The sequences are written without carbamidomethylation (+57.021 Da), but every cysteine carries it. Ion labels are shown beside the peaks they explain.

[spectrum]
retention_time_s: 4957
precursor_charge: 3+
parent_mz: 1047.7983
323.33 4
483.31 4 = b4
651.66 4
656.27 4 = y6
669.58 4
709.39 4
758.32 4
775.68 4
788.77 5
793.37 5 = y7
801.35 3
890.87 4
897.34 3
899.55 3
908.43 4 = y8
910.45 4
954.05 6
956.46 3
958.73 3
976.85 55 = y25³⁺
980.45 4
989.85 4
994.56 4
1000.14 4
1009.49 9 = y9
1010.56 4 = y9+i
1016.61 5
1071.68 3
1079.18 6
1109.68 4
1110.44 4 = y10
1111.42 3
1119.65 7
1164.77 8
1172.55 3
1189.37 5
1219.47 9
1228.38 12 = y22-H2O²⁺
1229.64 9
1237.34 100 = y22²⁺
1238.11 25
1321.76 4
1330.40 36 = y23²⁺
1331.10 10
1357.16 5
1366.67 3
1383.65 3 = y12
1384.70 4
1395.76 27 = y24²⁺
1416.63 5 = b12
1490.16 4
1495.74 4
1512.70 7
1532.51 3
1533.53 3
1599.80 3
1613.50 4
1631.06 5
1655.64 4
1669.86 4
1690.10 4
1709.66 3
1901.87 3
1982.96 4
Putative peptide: TLHMWPDTEGTFNVECLTTDHYTGGMK (90%)
Elemental formula: C136H201N35O45S3
Precursor error: +1.7 ppm
Explained intensity: 53%
From protein: Ceruloplasmin (CP, P00450)
Residues: 684-710
Measured neutral mass: 3140.373 Da
Order not fixed by the main ion series: T1-L2, P6-F12, N13-E15, C16-L17, Y22-K27

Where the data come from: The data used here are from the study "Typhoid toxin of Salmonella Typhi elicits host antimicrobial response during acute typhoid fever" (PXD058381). The sample was taken from Homo sapiens. Cleavage enzyme: trypsin. Which instrument and fragmentation? LTQ Orbitrap Elite and CID. Expect fragment mass errors of up to 0.5 m/z.